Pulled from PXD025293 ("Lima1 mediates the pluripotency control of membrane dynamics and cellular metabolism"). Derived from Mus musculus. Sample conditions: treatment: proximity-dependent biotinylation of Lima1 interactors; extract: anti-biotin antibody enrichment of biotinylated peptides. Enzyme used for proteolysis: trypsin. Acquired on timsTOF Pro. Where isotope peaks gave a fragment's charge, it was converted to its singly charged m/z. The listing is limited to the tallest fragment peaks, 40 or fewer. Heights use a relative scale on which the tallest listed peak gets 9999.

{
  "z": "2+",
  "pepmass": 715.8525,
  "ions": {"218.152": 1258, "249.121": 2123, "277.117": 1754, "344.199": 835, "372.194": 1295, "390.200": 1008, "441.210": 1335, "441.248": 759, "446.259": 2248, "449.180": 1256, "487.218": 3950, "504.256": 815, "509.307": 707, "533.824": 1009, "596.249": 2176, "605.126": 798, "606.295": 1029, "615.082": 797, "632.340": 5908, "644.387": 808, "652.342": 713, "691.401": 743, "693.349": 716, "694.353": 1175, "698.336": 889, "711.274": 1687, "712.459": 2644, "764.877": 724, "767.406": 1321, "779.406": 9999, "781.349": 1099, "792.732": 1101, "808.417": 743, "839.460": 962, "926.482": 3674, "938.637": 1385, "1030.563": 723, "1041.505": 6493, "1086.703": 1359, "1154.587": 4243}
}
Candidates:
* EFLDFFWDIAK - 99%
Modified residues: none; Monoisotopic mass: 1429.6918 Da; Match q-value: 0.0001; From protein: Myb-binding protein 1A (Mybbp1a, Q7TPV4); Residues: 32-42; Taxon: Mus musculus; Measured neutral mass: 1429.690 Da; Order not fixed by the main ion series: E1-F2, D8-I9, A10-K11
What each peak is: y2 218.152, y4 446.259, y5 632.340, y6 779.406, y7 926.482, y8 1041.505, y9 1154.587, b2 277.117, b3 390.200, b3-H2O 372.194, b4-H2O 487.218, b6-H2O 781.349, a2 249.121, internal-FWD 449.180, internal-DFFW 596.249